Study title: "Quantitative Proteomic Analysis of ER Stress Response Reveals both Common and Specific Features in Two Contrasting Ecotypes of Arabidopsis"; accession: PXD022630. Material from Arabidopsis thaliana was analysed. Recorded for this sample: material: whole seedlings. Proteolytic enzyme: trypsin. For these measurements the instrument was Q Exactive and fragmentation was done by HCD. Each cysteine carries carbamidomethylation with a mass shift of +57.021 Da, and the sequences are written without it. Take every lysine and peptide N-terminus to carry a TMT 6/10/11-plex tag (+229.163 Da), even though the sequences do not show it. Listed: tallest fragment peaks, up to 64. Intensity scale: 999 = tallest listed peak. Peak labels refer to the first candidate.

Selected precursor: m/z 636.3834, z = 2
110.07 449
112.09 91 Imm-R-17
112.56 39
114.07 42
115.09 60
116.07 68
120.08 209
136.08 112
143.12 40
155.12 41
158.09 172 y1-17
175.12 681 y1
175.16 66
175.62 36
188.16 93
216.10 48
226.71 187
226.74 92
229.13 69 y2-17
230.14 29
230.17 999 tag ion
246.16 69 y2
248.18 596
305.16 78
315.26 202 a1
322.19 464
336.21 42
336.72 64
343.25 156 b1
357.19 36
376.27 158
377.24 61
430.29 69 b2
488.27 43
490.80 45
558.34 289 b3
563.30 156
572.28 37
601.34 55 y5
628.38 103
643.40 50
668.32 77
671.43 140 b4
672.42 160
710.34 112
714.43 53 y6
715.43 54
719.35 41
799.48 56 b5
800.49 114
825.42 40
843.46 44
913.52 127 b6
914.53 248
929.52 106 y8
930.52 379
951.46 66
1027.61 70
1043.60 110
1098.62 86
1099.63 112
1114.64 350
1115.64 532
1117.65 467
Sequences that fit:
  ISQLQNIAR, secure
Calculated mass: 1270.7560 Da | Intensity explained: 34% | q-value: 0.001